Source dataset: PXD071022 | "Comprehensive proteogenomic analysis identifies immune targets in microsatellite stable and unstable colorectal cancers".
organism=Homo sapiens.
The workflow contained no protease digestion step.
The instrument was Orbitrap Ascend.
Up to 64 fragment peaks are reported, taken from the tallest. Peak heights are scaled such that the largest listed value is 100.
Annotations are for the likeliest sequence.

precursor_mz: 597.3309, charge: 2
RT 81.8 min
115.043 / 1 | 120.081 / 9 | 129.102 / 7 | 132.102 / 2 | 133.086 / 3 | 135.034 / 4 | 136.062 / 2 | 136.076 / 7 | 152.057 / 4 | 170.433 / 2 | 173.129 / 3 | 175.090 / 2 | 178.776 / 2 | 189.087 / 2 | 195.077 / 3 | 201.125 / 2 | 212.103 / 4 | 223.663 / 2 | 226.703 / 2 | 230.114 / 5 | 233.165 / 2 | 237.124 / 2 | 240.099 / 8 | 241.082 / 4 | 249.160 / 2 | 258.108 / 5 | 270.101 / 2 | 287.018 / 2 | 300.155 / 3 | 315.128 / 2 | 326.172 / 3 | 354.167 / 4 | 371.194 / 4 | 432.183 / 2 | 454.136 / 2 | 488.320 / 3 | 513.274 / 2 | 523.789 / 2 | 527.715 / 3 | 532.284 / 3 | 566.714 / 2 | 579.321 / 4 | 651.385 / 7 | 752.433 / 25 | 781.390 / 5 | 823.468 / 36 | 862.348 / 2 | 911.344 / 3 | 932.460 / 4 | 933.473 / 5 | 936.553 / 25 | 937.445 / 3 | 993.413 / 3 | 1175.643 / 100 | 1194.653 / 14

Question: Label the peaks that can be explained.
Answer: y1 +L = 132.10; y4 +RSL = 488.32; y5 +Y = 651.39; y6 +T = 752.43; y7 +A = 823.47; y8 +I = 936.55; b2 +QE = 258.11; b3 +I = 371.19; b2-H2O = 240.10; b2-NH3 = 241.08; b3-NH3 = 354.17; a2 = 230.11; imm Y = 136.08

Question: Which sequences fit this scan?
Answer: QEIATYRSLL (firm)